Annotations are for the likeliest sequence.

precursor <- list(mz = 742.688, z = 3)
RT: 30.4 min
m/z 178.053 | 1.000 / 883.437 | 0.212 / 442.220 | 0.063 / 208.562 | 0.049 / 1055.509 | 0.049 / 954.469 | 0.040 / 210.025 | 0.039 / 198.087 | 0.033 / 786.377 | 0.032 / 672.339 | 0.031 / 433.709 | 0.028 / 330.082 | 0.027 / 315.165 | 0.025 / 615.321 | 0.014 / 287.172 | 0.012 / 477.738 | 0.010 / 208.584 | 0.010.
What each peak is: 198.087 b3-H2O, 315.165 b4, 433.709 y8-NH3^2, 442.220 y8^2, 477.738 y9^2, 615.321 y5, 672.339 y6, 786.377 y7, 883.437 y8, 954.469 y9, 1055.509 y10
Interpretation: GSAVNQDGASNGLTAPNGPSQQR (prob. 90%)
Modified residues: none
Elemental formula: C88H144N32O36
Monoisotopic mass: 2225.0421 Da
Explained intensity: 32%
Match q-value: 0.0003
Residues whose order the peaks leave open: G1-V4, N5-L13, P19-R23

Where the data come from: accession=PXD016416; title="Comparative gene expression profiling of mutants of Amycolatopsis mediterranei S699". Source species: Amycolatopsis mediterranei S699. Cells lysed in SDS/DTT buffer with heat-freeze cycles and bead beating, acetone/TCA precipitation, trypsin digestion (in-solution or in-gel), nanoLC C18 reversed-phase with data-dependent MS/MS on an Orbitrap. Peptides were generated by digestion with trypsin. The experiment used Q Exactive as its mass spectrometer.